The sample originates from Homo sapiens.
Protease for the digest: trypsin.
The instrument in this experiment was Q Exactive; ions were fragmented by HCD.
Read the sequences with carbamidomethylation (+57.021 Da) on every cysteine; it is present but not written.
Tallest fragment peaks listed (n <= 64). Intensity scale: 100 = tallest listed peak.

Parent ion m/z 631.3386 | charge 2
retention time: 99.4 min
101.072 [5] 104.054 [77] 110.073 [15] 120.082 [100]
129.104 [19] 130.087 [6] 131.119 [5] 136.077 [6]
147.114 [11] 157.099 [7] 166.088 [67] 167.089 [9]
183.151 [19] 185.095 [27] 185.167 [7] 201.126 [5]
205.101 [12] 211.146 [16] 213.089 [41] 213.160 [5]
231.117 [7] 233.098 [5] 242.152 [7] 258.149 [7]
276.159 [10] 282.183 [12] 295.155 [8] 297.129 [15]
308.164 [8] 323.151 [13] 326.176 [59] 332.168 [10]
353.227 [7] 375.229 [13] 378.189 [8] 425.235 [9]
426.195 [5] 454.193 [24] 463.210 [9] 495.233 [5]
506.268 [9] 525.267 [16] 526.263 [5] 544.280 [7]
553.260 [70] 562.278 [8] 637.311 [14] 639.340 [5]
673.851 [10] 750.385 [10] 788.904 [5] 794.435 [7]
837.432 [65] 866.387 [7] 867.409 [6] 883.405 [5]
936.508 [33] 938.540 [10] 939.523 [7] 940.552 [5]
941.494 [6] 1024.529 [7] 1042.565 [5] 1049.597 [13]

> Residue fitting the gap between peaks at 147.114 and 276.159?
The spacing comes out at 129.045. That corresponds to glutamate (E), residue mass 129.043.

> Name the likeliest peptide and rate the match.
DPLVSLMMVEK
Probability: 0.99
Runners-up: none in contention

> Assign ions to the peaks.
* 104.054 = immonium M
* 129.104 = y1-H2O
* 130.087 = y1-NH3
* 147.114 = y1
* 185.095 = a2
* 213.089 = b2
* 258.149 = y2-H2O
* 276.159 = y2
* 308.164 = b3-H2O
* 326.176 = b3
* 332.168 = SLM internal
* 375.229 = y3
* 425.235 = b4
* 463.210 = SLMM internal
* 506.268 = y4
* 637.311 = y5
* 750.385 = y6
* 837.432 = y7
* 936.508 = y8
* 1049.597 = y9

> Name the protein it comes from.
26S proteasome regulatory subunit 8 (PSMC5, P62195), residues 132 to 142.

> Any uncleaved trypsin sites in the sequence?
No.

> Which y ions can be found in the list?
y1, y2, y3, y4, y5, y6, y7, y8 and y9.

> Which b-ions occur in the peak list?
b2, b3 and b4.